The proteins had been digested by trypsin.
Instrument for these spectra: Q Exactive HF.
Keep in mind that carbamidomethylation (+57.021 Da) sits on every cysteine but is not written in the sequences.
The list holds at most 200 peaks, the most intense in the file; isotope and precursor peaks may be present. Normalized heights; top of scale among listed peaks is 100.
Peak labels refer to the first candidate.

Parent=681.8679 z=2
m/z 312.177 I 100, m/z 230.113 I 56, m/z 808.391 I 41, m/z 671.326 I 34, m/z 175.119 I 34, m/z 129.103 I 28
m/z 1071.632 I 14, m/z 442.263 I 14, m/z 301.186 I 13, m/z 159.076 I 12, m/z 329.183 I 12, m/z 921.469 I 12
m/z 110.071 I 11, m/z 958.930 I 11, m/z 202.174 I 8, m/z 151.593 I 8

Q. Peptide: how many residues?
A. The peptide is 12 residues long.

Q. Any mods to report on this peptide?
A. None to report.

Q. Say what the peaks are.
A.
175.12	y1 +R
312.18	y2 +H
671.33	y5 +PFD
808.39	y6 +H
921.47	y7 +I
159.08	b2 +TG
230.11	b3 +A
329.18	b4 +V
442.26	b5 +L
301.19	a4
110.07	immonium H

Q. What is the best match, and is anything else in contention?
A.
- TGAVLIHPFDHR 99%

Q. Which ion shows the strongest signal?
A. At m/z 312.177 the ion is y2, which denotes the last 2 residues (HR), charge 1+.